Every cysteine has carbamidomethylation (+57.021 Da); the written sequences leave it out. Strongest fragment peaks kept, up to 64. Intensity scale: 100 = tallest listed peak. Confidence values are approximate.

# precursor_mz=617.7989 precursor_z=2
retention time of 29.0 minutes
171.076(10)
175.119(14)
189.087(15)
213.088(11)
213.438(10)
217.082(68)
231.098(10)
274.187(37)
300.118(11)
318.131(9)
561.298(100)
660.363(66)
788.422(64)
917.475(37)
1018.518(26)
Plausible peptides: {"DTTAQVSLDER": "90%"}
Error: -0.4 ppm | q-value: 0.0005 | Residues the ladder does not order: D1-T2, A4-E10
Fragment matches:
171.076(10) = none
175.119(14) = y1
189.087(15) = a2
213.088(11) = none
213.438(10) = none
217.082(68) = b2
231.098(10) = none
274.187(37) = none
300.118(11) = b3-H2O
318.131(9) = b3
561.298(100) = none
660.363(66) = none
788.422(64) = none
917.475(37) = y8
1018.518(26) = y9

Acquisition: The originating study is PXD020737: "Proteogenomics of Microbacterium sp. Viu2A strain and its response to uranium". The analysed material came from Microbacterium sp. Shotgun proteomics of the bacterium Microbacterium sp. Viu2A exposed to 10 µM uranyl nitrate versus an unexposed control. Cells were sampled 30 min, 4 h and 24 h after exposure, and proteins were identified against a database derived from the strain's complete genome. Recorded for this sample: strain: Viu2A. The enzyme used for digestion was trypsin. Spectra were acquired on Q Exactive HF.